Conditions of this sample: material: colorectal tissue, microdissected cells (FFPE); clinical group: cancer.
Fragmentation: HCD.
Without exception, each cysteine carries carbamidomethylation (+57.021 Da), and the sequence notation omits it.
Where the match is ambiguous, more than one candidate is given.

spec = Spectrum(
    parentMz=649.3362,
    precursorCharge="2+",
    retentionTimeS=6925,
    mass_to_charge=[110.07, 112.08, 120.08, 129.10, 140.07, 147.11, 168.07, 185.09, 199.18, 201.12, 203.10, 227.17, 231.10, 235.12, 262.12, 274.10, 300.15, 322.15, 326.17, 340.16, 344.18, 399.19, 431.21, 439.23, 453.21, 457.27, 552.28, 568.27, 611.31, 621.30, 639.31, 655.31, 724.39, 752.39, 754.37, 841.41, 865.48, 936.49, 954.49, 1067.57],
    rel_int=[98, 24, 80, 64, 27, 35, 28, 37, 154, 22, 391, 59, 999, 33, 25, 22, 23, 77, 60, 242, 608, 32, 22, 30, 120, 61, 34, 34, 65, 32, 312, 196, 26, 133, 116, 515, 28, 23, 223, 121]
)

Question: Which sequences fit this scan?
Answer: TELISVSEVHPS
Reliability: 99%

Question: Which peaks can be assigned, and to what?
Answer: immonium H at 110.07, y_2-H2O at 185.09, int LI-CO at 199.18, int IS at 201.12, y_2 at 203.10, int LI at 227.17, b_2 at 231.10, int HP at 235.12, y_3-H2O at 322.15, b_3-H2O at 326.17, y_3 at 340.16, b_3 at 344.18, y_4 at 439.23, int SEVH at 453.21, b_4 at 457.27, y_5 at 568.27, y_6 at 655.31, y_7 at 754.37, y_8 at 841.41, y_9 at 954.49, y_10 at 1067.57

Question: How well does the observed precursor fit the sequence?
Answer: With a calculated m/z of 649.3353, the error comes to +1.3 ppm.

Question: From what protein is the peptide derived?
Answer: Signal transducer and activator of transcription 1-alpha/beta (STAT1, P42224), residues 704 to 715.

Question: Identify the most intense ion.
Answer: m/z 231.10 is assigned as b_2, that is, the first 2 residues (TE), charge 1+.